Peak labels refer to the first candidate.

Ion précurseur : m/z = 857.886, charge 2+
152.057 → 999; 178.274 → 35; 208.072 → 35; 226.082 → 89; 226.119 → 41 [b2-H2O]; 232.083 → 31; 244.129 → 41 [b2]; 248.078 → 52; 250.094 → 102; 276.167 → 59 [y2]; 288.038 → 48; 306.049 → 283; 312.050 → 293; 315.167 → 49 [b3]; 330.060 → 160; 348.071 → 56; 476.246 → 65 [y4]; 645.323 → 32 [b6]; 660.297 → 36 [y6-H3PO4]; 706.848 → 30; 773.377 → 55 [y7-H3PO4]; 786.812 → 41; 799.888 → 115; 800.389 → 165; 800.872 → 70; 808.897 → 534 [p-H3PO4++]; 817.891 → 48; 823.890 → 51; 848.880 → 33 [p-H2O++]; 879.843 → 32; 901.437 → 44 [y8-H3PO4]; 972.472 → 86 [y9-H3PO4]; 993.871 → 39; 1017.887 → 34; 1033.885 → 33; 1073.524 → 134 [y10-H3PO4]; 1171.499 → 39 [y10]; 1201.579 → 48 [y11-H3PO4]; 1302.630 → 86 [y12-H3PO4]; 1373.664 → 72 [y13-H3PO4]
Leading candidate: DKATQTAQIS(+79.97)DAETR
Posterior probability: 0.99
Calculated monoisotopic mass: 1713.7571 Da
Bond coverage: 6 of 14
Neutral mass: 1713.757 Da
Order not shown by the fragments: D1-K2, T4-Q5, A7-D11, A12-E13, T14-R15

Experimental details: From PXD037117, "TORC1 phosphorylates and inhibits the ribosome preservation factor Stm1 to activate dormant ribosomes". Species in the dataset: Saccharomyces cerevisiae and Homo sapiens. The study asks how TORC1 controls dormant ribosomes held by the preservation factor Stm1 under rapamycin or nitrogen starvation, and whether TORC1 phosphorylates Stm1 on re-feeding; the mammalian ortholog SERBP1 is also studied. Recorded for this sample: extract: phosphopeptides (Fe(III)-IMAC enrichment). Acquired on Orbitrap Fusion Lumos.